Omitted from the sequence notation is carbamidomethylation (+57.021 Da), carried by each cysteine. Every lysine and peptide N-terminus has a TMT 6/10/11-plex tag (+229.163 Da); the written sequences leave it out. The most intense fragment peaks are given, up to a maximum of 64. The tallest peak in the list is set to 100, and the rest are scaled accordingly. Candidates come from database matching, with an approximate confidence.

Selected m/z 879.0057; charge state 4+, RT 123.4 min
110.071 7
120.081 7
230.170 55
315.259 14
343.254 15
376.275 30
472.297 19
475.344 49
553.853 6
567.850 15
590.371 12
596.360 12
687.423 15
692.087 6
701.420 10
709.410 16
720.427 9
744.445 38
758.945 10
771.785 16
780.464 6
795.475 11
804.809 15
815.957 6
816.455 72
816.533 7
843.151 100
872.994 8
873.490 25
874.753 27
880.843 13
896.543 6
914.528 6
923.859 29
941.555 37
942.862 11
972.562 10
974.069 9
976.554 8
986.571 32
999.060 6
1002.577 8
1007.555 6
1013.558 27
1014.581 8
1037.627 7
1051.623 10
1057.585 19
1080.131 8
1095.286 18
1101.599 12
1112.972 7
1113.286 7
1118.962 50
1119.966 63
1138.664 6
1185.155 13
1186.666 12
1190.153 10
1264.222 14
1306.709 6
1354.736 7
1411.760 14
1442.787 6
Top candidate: IEGTFKGPEVDLKGPGVDIEGPDVK
Reliability: confident
PTMs: only the fixed ones | Elemental formula: C148[13C]16H266N32[15N]4O47 | Mass error: -0.4 ppm | Share of listed intensity explained: 74% | Cleavages seen: 19 of 24 | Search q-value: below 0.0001 | From protein: AHNAK nucleoprotein (AHNAK, A0ABI8ARF9) | Residues: 4784-4808 | Species: Felis catus | Measured neutral mass: 3511.994 Da
Fragment annotation: y1 = 376.275; y2 = 475.344; y3 = 590.371; y4 = 687.423; y5 = 744.445; y6 = 873.490; y7 = 986.571; y8 = 1101.599; y11 = 1354.736; y12 = 1411.760; y14 2+ = 941.555; y15 2+ = 999.060; y19 2+ = 1190.153; y23 3+ = 1014.581; y24 3+ = 1057.585; b1 = 343.254; b2 = 472.297; b6 2+ = 567.850; b7 2+ = 596.360; b9 2+ = 709.410; b10 2+ = 758.945; b11 2+ = 816.455; b12 2+ = 872.994; b13 2+ = 1051.623; b13 3+ = 701.420; b14 2+ = 1080.131; b14 3+ = 720.427; b16 3+ = 771.785; b17 3+ = 804.809; b18 2+ = 1264.222; b18 3+ = 843.151; b19 3+ = 880.843; b20 3+ = 923.859; b21 3+ = 942.862; b23 3+ = 1013.558; a1 = 315.259; prec-NH3 4+ = 874.753; imm F = 120.081; cleaved tag = 230.170

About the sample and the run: The biological source of the sample is Felis catus. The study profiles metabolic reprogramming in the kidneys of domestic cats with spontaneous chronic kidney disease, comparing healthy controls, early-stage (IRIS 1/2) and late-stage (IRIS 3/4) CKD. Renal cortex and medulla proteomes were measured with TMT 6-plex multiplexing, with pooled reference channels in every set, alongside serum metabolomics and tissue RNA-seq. Digestion was done with trypsin. Acquisition instrument: Orbitrap Fusion Lumos.